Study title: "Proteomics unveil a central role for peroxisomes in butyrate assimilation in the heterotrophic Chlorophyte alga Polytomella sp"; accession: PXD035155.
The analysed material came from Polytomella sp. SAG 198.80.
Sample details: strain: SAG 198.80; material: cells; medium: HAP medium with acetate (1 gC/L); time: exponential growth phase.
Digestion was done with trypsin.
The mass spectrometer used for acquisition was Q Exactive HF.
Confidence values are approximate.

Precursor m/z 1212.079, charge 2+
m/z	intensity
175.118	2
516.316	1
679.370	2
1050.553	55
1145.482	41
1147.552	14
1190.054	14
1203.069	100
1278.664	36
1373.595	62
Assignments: 175.12 [y1] | 516.32 [y4] | 679.37 [y5] | 1050.55 [y9] | 1145.48 [b11] | 1147.55 [y21(2+)] | 1203.07 [p-H2O(2+)] | 1278.66 [y11] | 1373.60 [b13]
Sequence: EVAAFAQFGSDLDAATQYVLER with a sodium ion in place of a proton (+21.982 Da) (unlocalised) (possible)